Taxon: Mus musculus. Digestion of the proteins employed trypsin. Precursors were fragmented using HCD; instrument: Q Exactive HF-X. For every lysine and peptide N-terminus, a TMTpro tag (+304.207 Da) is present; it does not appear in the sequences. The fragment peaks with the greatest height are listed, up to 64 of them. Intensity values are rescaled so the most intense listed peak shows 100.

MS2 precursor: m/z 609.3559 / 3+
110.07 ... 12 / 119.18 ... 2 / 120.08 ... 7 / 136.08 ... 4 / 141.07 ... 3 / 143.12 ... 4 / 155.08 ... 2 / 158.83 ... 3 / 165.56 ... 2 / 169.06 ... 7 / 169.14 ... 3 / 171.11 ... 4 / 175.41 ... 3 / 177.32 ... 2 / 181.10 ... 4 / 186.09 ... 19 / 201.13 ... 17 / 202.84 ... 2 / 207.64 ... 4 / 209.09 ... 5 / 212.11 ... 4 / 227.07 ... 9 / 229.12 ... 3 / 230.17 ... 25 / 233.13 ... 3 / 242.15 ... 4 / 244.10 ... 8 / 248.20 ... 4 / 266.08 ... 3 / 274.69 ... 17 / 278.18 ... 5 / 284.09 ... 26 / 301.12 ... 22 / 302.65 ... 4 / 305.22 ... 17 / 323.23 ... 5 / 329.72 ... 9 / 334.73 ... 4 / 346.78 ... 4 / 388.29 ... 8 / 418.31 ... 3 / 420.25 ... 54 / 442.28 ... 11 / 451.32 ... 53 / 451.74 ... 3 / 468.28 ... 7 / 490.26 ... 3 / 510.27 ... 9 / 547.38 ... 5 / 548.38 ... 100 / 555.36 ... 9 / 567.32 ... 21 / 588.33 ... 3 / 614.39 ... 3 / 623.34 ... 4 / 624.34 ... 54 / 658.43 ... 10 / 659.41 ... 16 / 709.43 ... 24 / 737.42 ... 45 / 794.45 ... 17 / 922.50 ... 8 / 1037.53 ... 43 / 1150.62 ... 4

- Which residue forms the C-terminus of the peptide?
  Lysine (K).

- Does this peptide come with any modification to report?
  Yep: deamidation on N1.

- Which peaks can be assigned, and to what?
  451.32 y1 +K | 548.38 y2 +P | 274.69 y2 2+ | 420.25 b1 +N[Deamidated] | 567.32 b2 +F | 624.34 b3 +G | 737.42 b4 +I | 794.45 b5 +G | 922.50 b6 +Q | 1037.53 b7 +D | 1150.62 b8 +I | 658.43 y3-H2O | 659.41 y3-NH3 | 709.43 a4 | 143.12 internal GI-CO | 171.11 internal GI | 186.09 internal GQ | 201.13 internal DI-CO | 229.12 internal DI | 242.15 internal IQ | 244.10 internal QD | 301.12 internal GQD | 120.08 Imm-F | 305.22 cleaved tag

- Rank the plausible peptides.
  N[Deamidated]FGIGQDIQPK (very high)

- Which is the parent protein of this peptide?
  Large ribosomal subunit protein eL8 (Rpl7a, P12970), residues 38 to 48.

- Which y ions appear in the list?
  y1 and y2.

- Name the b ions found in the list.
  b1, b2, b3, b4, b5, b6, b7 and b8.

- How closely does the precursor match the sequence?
  Calculated m/z: 609.3483; error: +12.5 ppm.